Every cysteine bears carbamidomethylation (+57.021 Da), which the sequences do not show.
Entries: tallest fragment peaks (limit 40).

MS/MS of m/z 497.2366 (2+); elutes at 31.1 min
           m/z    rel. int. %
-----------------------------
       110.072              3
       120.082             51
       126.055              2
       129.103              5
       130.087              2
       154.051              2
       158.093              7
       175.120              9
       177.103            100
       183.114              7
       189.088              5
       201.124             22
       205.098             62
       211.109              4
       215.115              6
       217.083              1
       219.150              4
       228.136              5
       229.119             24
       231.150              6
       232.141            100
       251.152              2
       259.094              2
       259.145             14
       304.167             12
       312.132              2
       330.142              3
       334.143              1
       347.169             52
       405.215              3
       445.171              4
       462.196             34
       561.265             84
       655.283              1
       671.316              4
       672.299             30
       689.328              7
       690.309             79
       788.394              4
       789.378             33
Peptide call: GFVQ[Deamidated]VDDGR, confident, 99%
Modified residues: deamidation on Q4
Elemental formula: C42H64N12O16
Precursor error: +2.3 ppm
Bonds covered: 7 of 8
Species: Homo sapiens
Order not fixed by the main ion series: G1-F2
Peak labels: Imm-F (120.082) | y1-NH3 (158.093) | y1 (175.120) | a2 (177.103) | VQ[Deamidated]-CO internal (201.124) | b2 (205.098) | y2-NH3 (215.115) | VQ[Deamidated] internal (229.119) | y2 (232.141) | b3 (304.167) | y3-NH3 (330.142) | y3 (347.169) | y4-NH3 (445.171) | y4 (462.196) | y5 (561.265) | y6-H2O (672.299) | y6 (690.309) | y7 (789.378)

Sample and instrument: Species: Homo sapiens. The protease here was trypsin. Fragmentation method: HCD.